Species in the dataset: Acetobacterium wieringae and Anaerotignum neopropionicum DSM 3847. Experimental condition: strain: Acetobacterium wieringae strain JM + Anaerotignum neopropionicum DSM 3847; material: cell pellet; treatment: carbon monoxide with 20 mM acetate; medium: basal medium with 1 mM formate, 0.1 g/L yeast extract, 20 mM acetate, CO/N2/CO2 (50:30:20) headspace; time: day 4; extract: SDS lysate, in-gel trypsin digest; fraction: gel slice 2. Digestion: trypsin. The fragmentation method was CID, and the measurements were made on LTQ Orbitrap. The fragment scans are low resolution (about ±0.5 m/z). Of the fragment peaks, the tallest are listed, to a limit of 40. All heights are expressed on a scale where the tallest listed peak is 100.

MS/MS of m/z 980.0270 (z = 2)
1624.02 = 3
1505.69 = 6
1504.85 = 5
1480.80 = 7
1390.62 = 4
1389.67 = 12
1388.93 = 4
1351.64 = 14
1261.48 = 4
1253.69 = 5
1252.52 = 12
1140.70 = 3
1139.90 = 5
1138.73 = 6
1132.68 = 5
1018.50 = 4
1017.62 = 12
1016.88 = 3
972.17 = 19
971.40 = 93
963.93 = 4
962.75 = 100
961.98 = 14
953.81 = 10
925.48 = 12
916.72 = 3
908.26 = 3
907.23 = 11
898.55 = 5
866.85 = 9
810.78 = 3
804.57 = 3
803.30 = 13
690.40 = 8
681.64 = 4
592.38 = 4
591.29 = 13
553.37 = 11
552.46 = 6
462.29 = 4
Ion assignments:
462.29: y5
552.46: b5-H2O
553.37: b5-NH3
591.29: y6
592.38: y6 M+1
690.40: y7
803.30: y8
866.85: y16++
898.55: y9-H2O
907.23: b17++ or y17-H2O++
925.48: b8-NH3
971.40: precursor-H2O++
1017.62: y10
1018.50: y10 M+1
1132.68: y11
1138.73: b10-H2O
1139.90: b10-H2O M+1
1389.67: y13
1390.62: y13 M+1
1480.80: b13-NH3
1504.85: y14
1505.69: y14 M+1
1624.02: b15-H2O
Sequence: QVKVDKEDTIIVEGSGNK
Reliability: 99%
Calculated monoisotopic mass: 1958.0320 Da
Share of listed intensity explained: 55%
Bonds covered: 9 of 17
Protein match: Chaperonin GroEL (groL, A0A1F2PEH1)
Organism: Acetobacterium wieringae
Measured neutral mass: 1958.039 Da